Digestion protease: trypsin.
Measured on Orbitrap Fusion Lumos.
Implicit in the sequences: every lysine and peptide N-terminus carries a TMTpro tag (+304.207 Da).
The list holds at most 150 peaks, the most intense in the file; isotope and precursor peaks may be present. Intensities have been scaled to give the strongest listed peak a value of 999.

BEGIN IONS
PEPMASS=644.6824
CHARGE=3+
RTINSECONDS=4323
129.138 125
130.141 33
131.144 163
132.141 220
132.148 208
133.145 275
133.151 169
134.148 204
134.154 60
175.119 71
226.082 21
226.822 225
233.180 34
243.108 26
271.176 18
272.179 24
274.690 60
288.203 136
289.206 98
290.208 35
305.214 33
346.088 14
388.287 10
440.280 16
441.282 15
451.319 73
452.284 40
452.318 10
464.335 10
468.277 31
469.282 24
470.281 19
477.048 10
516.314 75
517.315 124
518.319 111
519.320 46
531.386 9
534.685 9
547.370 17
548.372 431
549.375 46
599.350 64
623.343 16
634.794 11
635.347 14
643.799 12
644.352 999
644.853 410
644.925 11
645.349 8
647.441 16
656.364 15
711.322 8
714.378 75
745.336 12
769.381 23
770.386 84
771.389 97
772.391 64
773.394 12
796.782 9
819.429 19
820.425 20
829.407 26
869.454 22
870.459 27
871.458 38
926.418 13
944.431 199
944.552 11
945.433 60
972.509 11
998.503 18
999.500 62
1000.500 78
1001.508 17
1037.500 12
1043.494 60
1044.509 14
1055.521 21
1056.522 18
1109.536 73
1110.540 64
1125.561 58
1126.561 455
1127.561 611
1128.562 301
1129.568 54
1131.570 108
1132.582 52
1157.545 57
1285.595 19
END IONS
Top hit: FFDN(deam)DVNQVPK
Confidence: 99%
Could also be: none
Mods: deamidation on N4
Explained intensity: 35%
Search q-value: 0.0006
Observed mass: 1931.025 Da
Order not shown by the fragments: none
Peaks accounted for:
- y1, 451.319
- y2, 548.372
- y2^2+, 274.690
- y3, 647.441
- b1, 452.284
- b2, 599.350
- b3, 714.378
- b4, 829.407
- b5, 944.431
- b6, 1043.494
- b7, 1157.545
- b8, 1285.595
- b5-H2O, 926.418
- int(DN(deam)D), 346.088
- cleaved tag, 305.214
- reporter ion, 129.138
- reporter ion, 130.141
- reporter ion, 131.144
- reporter ion, 132.141
- reporter ion, 132.148
- reporter ion, 133.145
- reporter ion, 133.151
- reporter ion, 134.148
- reporter ion, 134.154
- y2 iso1, 549.375
- b5 iso1, 945.433